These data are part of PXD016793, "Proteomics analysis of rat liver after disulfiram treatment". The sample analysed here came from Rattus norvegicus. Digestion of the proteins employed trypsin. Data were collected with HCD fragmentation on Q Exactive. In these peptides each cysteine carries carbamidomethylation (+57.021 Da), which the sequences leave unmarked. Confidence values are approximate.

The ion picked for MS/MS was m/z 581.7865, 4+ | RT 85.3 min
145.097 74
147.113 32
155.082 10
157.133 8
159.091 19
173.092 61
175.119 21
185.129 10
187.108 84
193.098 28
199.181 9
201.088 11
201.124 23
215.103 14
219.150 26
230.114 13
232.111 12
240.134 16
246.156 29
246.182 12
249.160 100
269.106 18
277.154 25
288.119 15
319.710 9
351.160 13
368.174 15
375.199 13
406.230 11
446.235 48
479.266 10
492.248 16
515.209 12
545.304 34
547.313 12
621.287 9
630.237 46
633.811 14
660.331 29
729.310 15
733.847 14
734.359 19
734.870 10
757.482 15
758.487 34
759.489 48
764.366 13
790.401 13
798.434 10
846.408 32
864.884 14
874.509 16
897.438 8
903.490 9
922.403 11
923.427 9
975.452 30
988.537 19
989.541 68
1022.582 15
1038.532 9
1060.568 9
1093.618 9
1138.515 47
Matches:
1) MHVM[Oxidation]DVQGSTEASAIKDYVVK [90%]
Molecular formula: C99H162N26O34S2 | Calculated monoisotopic mass: 2323.1188 Da | Precursor mass error: -0.8 ppm | Bond coverage: 9 of 20 | Protein's organism: Rattus norvegicus | Observed mass: 2323.117 Da | Residues the ladder does not order: M1-H2, Q7-E11, S13-V19
Matched peaks:
147.113: y1
246.182: y2
1022.582: y9
1093.618: y10
547.313: y10^2
269.106: b2
368.174: b3
515.209: b4
630.237: b5
729.310: b6
Looks chimeric with: YLAEKYEWDVAEAR, charge 3, m/z 581.62; its peaks: y1 175.119, y2 246.156, b2 277.154, y3 375.199, y4 446.235, y5 545.304, y6 660.331, y7 846.408, b7 897.438, y8 975.452, y9 1138.515